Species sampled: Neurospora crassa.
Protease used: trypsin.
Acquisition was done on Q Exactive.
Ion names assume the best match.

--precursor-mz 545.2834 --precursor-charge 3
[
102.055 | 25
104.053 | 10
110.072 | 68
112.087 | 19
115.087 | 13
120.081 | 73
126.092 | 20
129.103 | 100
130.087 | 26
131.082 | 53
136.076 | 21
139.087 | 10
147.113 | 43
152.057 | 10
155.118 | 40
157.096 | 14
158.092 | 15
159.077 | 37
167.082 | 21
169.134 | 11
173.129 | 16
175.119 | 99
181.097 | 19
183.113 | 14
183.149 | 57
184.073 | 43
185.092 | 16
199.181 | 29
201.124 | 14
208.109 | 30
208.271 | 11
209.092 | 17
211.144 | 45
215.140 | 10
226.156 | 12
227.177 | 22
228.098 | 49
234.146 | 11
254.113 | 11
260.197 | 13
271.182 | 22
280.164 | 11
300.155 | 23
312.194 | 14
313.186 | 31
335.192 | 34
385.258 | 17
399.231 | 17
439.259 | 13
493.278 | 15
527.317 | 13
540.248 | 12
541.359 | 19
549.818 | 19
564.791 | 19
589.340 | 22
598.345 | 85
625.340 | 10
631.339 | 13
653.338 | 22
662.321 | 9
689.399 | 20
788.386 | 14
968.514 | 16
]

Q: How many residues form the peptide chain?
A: 14 residues.

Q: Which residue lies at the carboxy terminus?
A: Arginine, written R.

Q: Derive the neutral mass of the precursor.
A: 1632.828 Da, i.e. (m/z − 1.00728) × 3.

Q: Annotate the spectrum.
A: 175.119 [y1], 385.258 [y3], 541.359 [y4], 271.182 [y4++], 493.278 [y8++], 549.818 [y9++], 598.345 [y10++], 159.077 [b2], 158.092 [y1-NH3], 968.514 [y8-NH3], 589.340 [y10-H2O++], 689.399 [y12-H3PO4++], 228.098 [b3-H3PO4], 131.082 [a2], 102.055 [imm(E)], 112.087 [imm(R-NH3)]

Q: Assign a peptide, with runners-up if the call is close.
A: SAS(ph)LPLSELDRPLR, 0.99

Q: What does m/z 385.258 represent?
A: m/z 385.258 = y3; the last 3 residues (PLR), charge 1+.